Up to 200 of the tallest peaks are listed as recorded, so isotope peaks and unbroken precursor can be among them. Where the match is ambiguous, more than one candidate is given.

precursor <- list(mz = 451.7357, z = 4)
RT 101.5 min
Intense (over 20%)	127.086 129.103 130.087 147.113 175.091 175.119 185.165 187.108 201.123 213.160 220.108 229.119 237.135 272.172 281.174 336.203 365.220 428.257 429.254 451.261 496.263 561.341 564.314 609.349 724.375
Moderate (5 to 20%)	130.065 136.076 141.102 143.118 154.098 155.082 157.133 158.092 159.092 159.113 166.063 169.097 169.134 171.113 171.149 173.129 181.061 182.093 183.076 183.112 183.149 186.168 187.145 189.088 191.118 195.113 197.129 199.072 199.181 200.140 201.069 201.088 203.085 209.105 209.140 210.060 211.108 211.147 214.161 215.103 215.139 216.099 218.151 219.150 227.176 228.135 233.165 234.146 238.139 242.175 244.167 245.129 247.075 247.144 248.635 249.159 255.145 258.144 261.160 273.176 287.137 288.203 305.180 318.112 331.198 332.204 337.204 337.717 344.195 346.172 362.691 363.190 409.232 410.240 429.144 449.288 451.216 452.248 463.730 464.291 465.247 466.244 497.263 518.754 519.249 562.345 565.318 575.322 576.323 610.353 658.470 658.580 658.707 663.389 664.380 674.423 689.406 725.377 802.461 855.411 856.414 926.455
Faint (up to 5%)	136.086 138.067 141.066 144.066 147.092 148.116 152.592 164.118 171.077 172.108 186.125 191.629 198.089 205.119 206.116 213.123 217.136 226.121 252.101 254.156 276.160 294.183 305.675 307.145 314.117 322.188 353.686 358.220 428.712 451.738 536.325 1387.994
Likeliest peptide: VHVIDVSQAMDLSHPR [very high]
Formula: C77H126N24O24S
Monoisotopic mass: 1802.9098 Da
Mass error: +2.2 ppm
Intensity explained: 37%
Backbone bonds with an ion: 13 of 15
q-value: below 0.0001
Source protein: Serine/threonine-protein kinase RIO3 (riok-3, P34649)
Taxon: Caenorhabditis elegans
Ion assignments: 158.092 [y1-NH3], 175.119 [y1], 205.119 [y3++], 209.140 [a2], 237.135 [b2], 238.139 [b2 iso1], 248.635 [y4++], 255.145 [y2-NH3], 272.172 [y2], 273.176 [y2 iso1], 287.137 [int(SQA)], 305.180 [y5++], 318.112 [int(AMD)], 336.203 [b3], 337.204 [b3 iso1], 353.686 [y6-H2O++], 362.691 [y6++], 363.190 [y6++ iso1], 409.232 [y3], 449.288 [b4], 451.738 [p++++], 463.730 [y8++], 465.247 [int(HVID)], 496.263 [y4], 497.263 [y4 iso1], 518.754 [y9-H2O++], 519.249 [y9-NH3++], 564.314 [b5], 565.318 [b5 iso1], 609.349 [y5], 610.353 [y5 iso1], 663.389 [b6], 724.375 [y6], 725.377 [y6 iso1], 855.411 [y7], 856.414 [y7 iso1], 926.455 [y8]

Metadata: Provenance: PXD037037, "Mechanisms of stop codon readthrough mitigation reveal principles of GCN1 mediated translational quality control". Organisms in this study: Caenorhabditis elegans and Homo sapiens. enzyme=trypsin. Acquired on Q Exactive HF with HCD.